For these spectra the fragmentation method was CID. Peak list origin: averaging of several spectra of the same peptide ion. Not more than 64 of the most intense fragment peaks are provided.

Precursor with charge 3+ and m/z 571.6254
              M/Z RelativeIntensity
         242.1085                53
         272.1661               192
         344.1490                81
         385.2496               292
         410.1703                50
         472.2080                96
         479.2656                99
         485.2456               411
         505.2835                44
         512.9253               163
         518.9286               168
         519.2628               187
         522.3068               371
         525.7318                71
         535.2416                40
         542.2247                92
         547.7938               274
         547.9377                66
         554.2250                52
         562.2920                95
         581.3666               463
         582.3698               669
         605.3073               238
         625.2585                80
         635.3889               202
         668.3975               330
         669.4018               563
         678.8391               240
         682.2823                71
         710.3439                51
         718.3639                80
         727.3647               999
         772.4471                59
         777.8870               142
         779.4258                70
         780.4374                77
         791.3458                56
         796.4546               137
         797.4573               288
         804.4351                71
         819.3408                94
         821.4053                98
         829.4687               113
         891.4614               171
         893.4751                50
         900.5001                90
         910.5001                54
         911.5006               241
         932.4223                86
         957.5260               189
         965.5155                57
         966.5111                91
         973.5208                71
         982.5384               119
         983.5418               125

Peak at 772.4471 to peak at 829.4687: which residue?
The step is 57.0216; glycine (G) has residue mass 57.0215 and matches it.

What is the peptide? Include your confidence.
ASTPFDHGAGHIHPLR, confident, 99%

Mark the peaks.
- y13^2+, 727.3647
- y13^3+, 485.2456
- y4, 522.3068
- y3, 385.2496
- y10^2+, 547.7938
- y12^2+, 678.8391
- y11^2+, 605.3073
- y5, 635.3889
- y9, 957.5260
- y14^3+ 13C, 519.2628
- y14^3+, 518.9286
- y14^2+, 777.8870
- y7, 829.4687
- y9^2+, 479.2656
- y15^2+, 821.4053
- y8, 900.5001
- y13-H2O^2+, 718.3639
- int PFDHGA, 625.2585
- y15^3+, 547.9377
- y6, 772.4471
- b3-H2O, 242.1085
- int PFDHG, 554.2250
- y4-NH3, 505.2835